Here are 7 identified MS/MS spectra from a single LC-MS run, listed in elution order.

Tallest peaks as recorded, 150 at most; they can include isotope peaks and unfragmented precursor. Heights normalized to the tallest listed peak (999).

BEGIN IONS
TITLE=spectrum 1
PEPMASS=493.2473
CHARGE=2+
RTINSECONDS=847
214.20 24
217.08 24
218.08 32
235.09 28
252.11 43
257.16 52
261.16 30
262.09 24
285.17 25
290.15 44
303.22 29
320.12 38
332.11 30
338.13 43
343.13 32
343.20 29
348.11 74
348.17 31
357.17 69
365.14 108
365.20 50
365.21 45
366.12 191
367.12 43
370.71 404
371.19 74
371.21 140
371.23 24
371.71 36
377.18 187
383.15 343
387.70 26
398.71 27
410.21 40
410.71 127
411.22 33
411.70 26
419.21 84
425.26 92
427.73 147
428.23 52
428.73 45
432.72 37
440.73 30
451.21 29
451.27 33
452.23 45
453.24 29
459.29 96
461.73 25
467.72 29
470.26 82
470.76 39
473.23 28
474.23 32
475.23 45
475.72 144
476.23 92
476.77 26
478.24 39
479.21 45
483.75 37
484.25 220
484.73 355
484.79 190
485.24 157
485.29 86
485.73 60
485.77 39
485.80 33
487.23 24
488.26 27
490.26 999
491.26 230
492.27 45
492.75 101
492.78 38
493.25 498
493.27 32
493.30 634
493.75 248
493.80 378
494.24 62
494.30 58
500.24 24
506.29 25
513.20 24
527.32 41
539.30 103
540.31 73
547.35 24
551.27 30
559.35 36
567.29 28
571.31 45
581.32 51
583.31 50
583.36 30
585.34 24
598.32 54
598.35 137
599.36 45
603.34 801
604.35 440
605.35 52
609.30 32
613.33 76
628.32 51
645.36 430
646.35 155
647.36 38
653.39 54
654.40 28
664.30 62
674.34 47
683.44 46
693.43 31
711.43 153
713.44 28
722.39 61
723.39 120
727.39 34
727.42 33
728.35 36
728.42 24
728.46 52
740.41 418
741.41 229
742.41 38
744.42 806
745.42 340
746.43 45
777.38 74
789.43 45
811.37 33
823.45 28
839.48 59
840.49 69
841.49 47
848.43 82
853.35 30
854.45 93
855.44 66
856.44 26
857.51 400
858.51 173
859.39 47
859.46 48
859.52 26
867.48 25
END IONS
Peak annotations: y3 (377.18) | y4 (490.26) | y5 (603.34) | y6 (740.41) | y6(2+) (370.71) | y7 (854.45) | y7(2+) (427.73) | b3 (383.15) | b7 (811.37) | y4-NH3 (473.23) | y5-H2O (585.34) | y6-H2O (722.39) | y7-NH3(2+) (419.21) | b3-H2O (365.14) | b3-NH3 (366.12) | precursor-NH3(2+) (484.73) | precursor(2+) (493.25) | internal NH (252.11) | internal HILS (451.27) | b3-NH3+i (367.12) | y7(2+)+i (428.23) | y7(2+)+2i (428.73) | precursor-NH3(2+)+i (485.24) | y4+i (491.26) | y4+2i (492.27) | precursor(2+)+i (493.75) | y5+i (604.35) | y5+2i (605.35) | y6+i (741.41) | y6+2i (742.41)
Sequence: MNHILSDR, secure
Monoisotopic mass: 984.4811 Da

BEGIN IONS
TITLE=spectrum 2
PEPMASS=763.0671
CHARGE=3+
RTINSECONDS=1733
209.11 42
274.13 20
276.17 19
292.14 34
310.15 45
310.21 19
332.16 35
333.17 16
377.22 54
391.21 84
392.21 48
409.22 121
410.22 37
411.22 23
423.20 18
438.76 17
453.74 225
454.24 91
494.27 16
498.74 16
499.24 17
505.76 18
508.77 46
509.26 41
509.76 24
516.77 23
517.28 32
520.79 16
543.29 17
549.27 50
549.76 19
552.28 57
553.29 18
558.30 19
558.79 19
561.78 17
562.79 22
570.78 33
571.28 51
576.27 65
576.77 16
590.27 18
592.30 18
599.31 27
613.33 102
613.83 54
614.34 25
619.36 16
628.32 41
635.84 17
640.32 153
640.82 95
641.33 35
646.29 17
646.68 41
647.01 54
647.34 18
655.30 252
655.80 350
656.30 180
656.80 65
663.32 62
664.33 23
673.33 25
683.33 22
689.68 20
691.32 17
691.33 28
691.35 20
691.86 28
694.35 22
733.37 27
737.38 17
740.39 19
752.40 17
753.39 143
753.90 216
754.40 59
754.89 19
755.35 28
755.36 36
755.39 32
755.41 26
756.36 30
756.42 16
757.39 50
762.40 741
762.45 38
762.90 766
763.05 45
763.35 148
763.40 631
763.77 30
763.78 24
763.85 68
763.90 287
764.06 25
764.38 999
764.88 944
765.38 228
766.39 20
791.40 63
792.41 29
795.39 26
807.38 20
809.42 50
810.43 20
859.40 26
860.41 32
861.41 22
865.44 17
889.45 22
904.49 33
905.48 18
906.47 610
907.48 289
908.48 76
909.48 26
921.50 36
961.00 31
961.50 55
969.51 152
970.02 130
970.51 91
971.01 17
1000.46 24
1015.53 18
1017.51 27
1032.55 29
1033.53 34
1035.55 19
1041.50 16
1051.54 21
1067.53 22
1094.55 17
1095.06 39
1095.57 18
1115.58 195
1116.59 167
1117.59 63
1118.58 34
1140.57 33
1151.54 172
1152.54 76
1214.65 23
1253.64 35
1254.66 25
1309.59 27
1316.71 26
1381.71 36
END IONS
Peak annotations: y5 (552.28) | y7 (752.40) | y8 (809.42) | y9 (906.47) | y9(2+) (453.74) | y18(2+) (969.51) | y18(3+) (646.68) | y20(2+) (1094.55) | b10 (1140.57) | b10(2+) (570.78) | b11 (1253.64) | b12 (1381.71) | b12(2+) (691.35) | y8-H2O (791.40) | y9-NH3 (889.45) | y10-NH3 (1017.51) | y10-H2O(2+) (508.77) | y10-NH3(2+) (509.26) | y18-NH3(2+) (961.00) | b3-H2O (332.16) | b10-H2O(2+) (561.78) | precursor-NH3(3+) (757.39) | internal PGSIGH (549.27) | y9(2+)+i (454.24) | y10-NH3(2+)+i (509.76) | y5+i (553.29) | y18(3+)+i (647.01) | y18(3+)+2i (647.34) | b12(2+)+i (691.86) | y8-H2O+i (792.41) | y8+i (810.43) | y9+i (907.48) | y9+2i (908.48) | y9+3i (909.48) | y18-NH3(2+)+i (961.50) | y18(2+)+i (970.02) | y18(2+)+2i (970.51) | y18(2+)+3i (971.01) | y20(2+)+i (1095.06)
Sequence: VSYPITHIDNIQPGSIGHNPK, probable
Monoisotopic mass: 2286.1757 Da

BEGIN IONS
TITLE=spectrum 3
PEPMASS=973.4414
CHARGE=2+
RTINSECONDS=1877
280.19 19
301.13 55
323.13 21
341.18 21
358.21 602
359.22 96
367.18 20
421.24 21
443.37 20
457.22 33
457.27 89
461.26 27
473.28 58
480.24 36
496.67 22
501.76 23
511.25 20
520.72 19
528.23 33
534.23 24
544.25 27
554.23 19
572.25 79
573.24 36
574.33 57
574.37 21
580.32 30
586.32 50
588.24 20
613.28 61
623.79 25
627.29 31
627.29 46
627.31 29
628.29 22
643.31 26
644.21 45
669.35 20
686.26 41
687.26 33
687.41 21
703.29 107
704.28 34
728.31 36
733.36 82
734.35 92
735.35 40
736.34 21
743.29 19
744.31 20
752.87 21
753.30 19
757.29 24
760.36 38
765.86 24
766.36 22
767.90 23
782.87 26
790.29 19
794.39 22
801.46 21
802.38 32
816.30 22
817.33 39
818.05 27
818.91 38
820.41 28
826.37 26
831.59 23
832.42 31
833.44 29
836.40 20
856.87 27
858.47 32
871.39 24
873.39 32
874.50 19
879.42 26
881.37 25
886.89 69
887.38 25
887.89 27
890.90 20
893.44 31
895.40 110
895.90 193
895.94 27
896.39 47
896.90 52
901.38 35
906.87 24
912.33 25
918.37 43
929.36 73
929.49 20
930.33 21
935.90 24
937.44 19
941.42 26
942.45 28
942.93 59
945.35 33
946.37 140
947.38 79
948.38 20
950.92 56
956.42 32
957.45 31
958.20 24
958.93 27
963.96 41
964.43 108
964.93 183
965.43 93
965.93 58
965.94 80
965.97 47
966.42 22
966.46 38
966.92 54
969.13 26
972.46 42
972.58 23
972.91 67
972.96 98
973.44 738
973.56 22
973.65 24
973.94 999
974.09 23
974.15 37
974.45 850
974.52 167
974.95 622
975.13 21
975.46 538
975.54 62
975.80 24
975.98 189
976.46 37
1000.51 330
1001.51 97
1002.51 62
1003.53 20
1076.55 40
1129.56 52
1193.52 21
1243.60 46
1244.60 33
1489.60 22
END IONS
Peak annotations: y3 (358.21) | y4 (457.27) | y5 (586.32) | y6 (733.36) | y7 (832.42) | y9 (1000.51) | y10 (1129.56) | y11 (1243.60) | y15(2+) (895.40) | b4 (457.22) | b5 (572.25) | b6 (703.29) | b7 (817.33) | b8 (946.37) | b13 (1489.60) | y3-NH3 (341.18) | y6-CH4SO (669.35) | y13-H2O(2+) (736.34) | y15-NH3(2+) (886.89) | b5-H2O (554.23) | b6-NH3 (686.26) | b8-NH3 (929.36) | a5 (544.25) | precursor-H2O(2+) (964.43) | precursor-NH3(2+) (964.93) | precursor(2+) (973.44) | internal WN (301.13) | internal PAVM(ox)EV (643.31) | b5+i (573.24) | y15(2+)+i (895.90) | y15(2+)+2i (896.39) | b8+i (947.38) | b8+2i (948.38) | precursor-NH3(2+)+i (965.43) | precursor-NH3(2+)+2i (965.93) | precursor-NH3(2+)+2i (965.94) | precursor(2+)+i (973.94) | precursor(2+)+2i (974.45) | precursor(2+)+3i (974.95) | y9+i (1001.51) | y9+2i (1002.51) | y11+i (1244.60)
Sequence: GVWNDMNEPAVM(ox)EVPNK, secure
Monoisotopic mass: 1944.8710 Da

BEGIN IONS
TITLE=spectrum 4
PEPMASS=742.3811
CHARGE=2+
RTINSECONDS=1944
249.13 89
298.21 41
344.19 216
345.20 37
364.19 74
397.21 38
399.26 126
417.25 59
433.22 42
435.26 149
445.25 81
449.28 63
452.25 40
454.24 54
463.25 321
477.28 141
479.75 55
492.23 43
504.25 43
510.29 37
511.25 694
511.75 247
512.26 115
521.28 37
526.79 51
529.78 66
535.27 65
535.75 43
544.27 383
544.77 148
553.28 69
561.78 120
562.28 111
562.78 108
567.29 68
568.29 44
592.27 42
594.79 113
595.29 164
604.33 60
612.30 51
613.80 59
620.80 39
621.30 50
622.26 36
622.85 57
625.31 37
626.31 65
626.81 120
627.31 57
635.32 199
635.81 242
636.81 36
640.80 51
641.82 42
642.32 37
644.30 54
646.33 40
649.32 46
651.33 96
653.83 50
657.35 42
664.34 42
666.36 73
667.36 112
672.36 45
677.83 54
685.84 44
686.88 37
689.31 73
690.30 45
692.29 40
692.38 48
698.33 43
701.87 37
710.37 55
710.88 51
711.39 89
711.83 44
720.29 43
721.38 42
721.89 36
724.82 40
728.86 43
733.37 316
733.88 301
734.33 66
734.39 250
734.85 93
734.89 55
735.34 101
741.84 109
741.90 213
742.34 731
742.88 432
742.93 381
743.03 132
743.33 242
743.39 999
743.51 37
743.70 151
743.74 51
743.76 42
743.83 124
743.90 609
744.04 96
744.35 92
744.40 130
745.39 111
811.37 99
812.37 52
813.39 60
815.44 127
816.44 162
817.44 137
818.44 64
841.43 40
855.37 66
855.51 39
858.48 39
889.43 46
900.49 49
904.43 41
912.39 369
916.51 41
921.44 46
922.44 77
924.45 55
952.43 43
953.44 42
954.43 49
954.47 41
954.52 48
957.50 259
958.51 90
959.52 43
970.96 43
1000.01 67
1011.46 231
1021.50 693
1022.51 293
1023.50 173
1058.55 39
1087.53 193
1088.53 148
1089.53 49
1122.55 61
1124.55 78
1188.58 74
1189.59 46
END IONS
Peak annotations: y6 (664.34) | y7 (811.37) | y8 (924.45) | y9 (1021.50) | y9(2+) (511.25) | y10 (1122.55) | y10(2+) (561.78) | y12(2+) (685.84) | b4 (463.25) | y6-H2O (646.33) | y9-CH4SO (957.50) | y10-CH4SO (1058.55) | y10-CH4SO(2+) (529.78) | y11-H2O(2+) (626.31) | y12-CH4SO(2+) (653.83) | b3-H2O (344.19) | b4-H2O (445.25) | a4 (435.26) | precursor-H2O(2+) (733.37) | b3-H2O+i (345.20) | y9(2+)+i (511.75) | y9(2+)+2i (512.26) | y10(2+)+i (562.28) | y10(2+)+2i (562.78) | precursor-H2O(2+)+i (733.88) | y7+i (812.37) | y9-CH4SO+i (958.51) | y9-CH4SO+2i (959.52) | y9+i (1022.51)
Sequence: LTFTPIM(ox)M(ox)EAVAK, secure
Monoisotopic mass: 1482.7462 Da

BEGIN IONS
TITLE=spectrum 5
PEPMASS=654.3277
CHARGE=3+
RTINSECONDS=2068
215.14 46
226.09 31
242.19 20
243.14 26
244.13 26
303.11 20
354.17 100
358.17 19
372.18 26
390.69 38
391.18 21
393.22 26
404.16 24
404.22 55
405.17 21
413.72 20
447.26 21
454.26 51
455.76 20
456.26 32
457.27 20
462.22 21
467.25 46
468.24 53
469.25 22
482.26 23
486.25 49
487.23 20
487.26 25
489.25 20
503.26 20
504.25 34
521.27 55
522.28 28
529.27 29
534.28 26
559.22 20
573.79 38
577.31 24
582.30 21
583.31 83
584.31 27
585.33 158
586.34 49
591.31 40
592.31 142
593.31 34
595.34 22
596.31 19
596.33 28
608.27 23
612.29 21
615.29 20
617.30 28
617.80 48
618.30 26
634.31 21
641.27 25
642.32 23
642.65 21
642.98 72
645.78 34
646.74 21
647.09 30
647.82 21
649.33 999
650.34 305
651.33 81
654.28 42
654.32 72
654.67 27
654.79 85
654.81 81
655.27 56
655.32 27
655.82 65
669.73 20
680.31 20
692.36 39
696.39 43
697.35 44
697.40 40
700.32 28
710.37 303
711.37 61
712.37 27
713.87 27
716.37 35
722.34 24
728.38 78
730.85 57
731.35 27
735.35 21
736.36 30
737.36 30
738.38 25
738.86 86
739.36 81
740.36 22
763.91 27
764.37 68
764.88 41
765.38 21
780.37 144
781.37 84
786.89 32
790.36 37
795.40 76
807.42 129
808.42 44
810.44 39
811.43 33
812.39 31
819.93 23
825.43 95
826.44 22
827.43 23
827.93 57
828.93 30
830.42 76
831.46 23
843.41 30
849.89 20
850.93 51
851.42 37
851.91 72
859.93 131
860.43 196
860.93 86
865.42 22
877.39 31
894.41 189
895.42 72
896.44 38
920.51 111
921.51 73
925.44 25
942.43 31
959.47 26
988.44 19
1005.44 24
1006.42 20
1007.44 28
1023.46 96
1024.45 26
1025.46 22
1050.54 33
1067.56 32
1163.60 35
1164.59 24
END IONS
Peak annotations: y3 (393.22) | y4 (521.27) | y5 (592.31) | y6 (649.33) | y7 (780.37) | y7(2+) (390.69) | y8 (894.41) | y9 (1023.46) | y11(2+) (617.30) | y13(2+) (738.86) | y14(2+) (795.40) | y15(2+) (859.93) | b3 (372.18) | b6 (728.38) | b7 (825.43) | b9 (1067.56) | b9(2+) (534.28) | b10(2+) (591.31) | y4-H2O (503.26) | y4-NH3 (504.25) | y6-CH4SO (585.33) | y7-CH4SO (716.37) | y8-CH4SO (830.42) | y8-NH3 (877.39) | y9-CH4SO (959.47) | y9-H2O (1005.44) | y9-NH3 (1006.42) | y14-NH3(2+) (786.89) | y15-CH4SO(2+) (827.93) | y15-H2O(2+) (850.93) | b3-H2O (354.17) | b4-H2O (467.25) | b5-H2O (595.34) | b5-NH3 (596.33) | b6-H2O (710.37) | b7-H2O (807.42) | b7-H2O(2+) (404.22) | b8-H2O (920.51) | b9-NH3 (1050.54) | b10-H2O (1163.60) | b10-H2O(2+) (582.30) | b11-H2O(2+) (647.82) | b15-NH3(2+) (849.89) | a2 (215.14) | precursor(3+) (654.32) | internal NMG (303.11) | internal GAQM(ox) (404.16) | internal LKDP (454.26) | internal ELKD (486.25) | internal ELKD+i (487.26) | y6-CH4SO+i (586.34) | y5+i (593.31) | y6+i (650.34) | b6-H2O+i (711.37) | b6-H2O+2i (712.37) | y13(2+)+i (739.36) | y7+i (781.37) | b7-H2O+i (808.42) | b7+i (826.44) | y15(2+)+i (860.43) | y15(2+)+2i (860.93) | y8+i (895.42) | b8-H2O+i (921.51)
Sequence: EIELKDPLENMGAQM(ox)VK, secure
Monoisotopic mass: 1959.9645 Da

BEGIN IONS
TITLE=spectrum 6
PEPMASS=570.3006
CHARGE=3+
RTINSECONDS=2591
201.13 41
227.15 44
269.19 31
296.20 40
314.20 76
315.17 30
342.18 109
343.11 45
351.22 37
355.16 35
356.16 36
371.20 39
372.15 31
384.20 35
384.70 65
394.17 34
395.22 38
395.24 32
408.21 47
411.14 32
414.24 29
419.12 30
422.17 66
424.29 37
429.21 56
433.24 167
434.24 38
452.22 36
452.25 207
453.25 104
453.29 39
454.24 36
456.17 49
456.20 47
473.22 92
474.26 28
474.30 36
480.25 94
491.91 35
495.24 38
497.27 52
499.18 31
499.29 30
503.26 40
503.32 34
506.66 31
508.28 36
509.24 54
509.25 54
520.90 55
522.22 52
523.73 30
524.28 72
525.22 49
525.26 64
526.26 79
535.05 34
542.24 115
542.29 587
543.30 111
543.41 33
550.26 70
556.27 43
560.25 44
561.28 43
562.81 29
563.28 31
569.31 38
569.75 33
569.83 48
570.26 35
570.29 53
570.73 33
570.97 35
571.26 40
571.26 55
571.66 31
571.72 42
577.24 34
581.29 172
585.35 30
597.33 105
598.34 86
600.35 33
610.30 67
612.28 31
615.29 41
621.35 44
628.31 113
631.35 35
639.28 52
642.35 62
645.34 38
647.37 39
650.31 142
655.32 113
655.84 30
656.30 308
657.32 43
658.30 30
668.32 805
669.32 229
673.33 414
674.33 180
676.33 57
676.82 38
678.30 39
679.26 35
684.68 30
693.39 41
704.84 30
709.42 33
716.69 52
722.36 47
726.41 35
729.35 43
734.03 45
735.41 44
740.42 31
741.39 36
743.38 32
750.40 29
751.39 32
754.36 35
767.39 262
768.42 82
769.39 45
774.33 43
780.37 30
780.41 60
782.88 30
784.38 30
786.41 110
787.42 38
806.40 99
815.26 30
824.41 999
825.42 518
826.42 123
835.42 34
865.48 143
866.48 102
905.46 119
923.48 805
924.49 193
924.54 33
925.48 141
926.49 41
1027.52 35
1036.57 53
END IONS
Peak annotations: y3 (395.22) | y4 (452.25) | y5 (581.29) | y6 (668.32) | y7 (767.39) | y7(2+) (384.20) | y8 (824.41) | y9 (923.48) | y10 (1036.57) | b6 (673.33) | b7 (786.41) | y4-H2O (434.24) | y5-H2O (563.28) | y6-H2O (650.31) | y8-H2O (806.40) | y9-H2O (905.46) | y14-NH3(2+) (754.36) | b5-H2O (508.28) | b6-H2O (655.32) | b6-NH3 (656.30) | b7-NH3 (769.39) | a6 (645.34) | internal INN (342.18) | y4+i (453.25) | y6+i (669.32) | b6+i (674.33) | b7+i (787.42) | y8+i (825.42) | y8+2i (826.42) | y9+i (924.49) | y9+2i (925.48) | y9+3i (926.49)
Sequence: ALINNM(ox)IVGVSEGFTK, secure
Monoisotopic mass: 1707.8866 Da

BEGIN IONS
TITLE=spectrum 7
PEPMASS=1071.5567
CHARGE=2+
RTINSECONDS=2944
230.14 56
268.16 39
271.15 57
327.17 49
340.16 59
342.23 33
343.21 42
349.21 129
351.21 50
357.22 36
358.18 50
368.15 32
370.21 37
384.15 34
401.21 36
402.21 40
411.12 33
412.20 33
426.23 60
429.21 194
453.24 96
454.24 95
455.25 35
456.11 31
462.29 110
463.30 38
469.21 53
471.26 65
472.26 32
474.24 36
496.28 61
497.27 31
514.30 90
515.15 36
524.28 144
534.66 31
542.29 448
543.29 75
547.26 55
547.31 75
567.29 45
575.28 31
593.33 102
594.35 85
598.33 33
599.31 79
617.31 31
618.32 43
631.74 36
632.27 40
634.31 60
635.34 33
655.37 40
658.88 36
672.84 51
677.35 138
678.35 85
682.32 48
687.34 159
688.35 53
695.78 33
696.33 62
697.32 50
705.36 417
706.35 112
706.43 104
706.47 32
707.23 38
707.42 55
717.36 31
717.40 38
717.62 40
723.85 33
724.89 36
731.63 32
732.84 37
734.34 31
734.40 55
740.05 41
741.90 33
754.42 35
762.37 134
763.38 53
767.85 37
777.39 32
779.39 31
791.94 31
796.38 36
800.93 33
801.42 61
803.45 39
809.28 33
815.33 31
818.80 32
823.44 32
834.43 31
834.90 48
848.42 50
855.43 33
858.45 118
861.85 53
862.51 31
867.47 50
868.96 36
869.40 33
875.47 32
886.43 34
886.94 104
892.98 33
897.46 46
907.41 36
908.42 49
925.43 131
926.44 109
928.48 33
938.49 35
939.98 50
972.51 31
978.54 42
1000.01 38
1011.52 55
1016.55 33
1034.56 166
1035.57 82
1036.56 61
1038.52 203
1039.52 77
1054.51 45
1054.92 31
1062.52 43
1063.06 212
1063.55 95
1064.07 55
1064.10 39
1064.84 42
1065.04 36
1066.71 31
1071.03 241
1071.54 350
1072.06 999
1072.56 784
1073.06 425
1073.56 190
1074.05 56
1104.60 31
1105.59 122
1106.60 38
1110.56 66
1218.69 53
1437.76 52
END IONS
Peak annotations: y3 (349.21) | y4 (462.29) | y5 (593.33) | y8 (862.51) | y11 (1104.60) | y15(2+) (800.93) | y17(2+) (892.98) | b6 (429.21) | b7 (542.29) | b8 (705.36) | b9 (762.37) | b10 (925.43) | b11 (1038.52) | y10-NH3 (1016.55) | b5-H2O (340.16) | b7-H2O (524.28) | b8-H2O (687.34) | a6 (401.21) | a7 (514.30) | precursor-NH3(2+) (1063.06) | internal YGY (384.15) | b7+i (543.29) | b8+i (706.35) | b9+i (763.38) | b10+i (926.44) | b11+i (1039.52) | precursor-NH3(2+)+i (1063.55)
Sequence: GAAASALYGYLAGNGVLMITTK, probable
Monoisotopic mass: 2141.1191 Da

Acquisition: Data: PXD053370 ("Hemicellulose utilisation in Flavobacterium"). Sampled organism(s): Flavobacterium sp. F52. Conditions of this sample: material: whole cells; medium: minimal A medium with glucose. The proteins had been digested by trypsin. Data acquired on Orbitrap Fusion.